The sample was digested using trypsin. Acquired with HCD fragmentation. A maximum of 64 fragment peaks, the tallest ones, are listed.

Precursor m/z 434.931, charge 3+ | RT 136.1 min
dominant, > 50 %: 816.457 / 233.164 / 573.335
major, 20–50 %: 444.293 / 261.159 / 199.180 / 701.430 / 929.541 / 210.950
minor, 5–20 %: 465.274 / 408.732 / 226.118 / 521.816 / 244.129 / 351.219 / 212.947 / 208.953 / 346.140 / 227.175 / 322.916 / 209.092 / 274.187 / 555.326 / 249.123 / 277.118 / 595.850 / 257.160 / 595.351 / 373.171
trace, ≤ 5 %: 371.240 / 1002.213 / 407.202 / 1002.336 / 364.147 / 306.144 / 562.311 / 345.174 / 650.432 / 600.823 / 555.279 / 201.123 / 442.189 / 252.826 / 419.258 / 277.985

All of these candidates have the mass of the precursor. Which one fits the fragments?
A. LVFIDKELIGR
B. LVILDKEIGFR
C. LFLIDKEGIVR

The answer is LFLIDKEGIVR, option C. Matches among the b and y ions: 1 for A, 1 for B and 12 for C.

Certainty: 0.99
Annotation: int(LI-CO) at 199.180, int(LI) at 227.175, a2 at 233.164, int(DK) at 244.129, y2-NH3 at 257.160, b2 at 261.159, y2 at 274.187, y6++ at 351.219, int(DKE) at 373.171, y7++ at 408.732, y4 at 444.293, y8++ at 465.274, y9++ at 521.816, y5-H2O at 555.326, y5 at 573.335, y10++ at 595.351, y10++ 13C at 595.850, y6 at 701.430, y7 at 816.457, y8 at 929.541